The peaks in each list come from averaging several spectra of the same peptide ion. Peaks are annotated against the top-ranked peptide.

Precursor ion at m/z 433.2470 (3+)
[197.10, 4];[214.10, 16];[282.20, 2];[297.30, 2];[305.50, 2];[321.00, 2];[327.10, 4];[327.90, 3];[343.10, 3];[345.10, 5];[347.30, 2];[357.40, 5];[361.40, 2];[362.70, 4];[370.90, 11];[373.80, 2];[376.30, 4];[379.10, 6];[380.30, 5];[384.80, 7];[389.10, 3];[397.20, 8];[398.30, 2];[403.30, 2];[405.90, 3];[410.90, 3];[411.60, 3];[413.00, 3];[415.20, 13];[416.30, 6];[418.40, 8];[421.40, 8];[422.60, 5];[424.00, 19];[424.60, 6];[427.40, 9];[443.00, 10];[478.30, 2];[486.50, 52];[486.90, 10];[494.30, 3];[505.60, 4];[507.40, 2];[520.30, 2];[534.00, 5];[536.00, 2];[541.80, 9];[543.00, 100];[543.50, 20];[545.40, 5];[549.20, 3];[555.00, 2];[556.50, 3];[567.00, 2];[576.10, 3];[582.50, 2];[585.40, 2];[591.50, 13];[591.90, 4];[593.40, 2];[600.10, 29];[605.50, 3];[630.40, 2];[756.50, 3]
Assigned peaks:
494.30	y4
593.40	y5
756.50	y6
443.00	y7^2
486.50	y8^2
543.00	y9^2
600.10	y10^2
214.10	b2
397.20	b4-NH3
427.40	precursor-H2O^3
398.30	b4-NH3+i
Shortlist: {"VNISQYVHPLK": "99%"}
Calculated monoisotopic mass: 1296.7190 Da
Share of listed intensity explained: 48%
Backbone bonds with an ion: 7 of 10
From protein: ATPase family gene 2 protein (afg2, O60058)

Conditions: Source species: Schizosaccharomyces pombe. How were the ions fragmented? By CID. Low-resolution MS/MS; allow 0.5 m/z on fragment masses.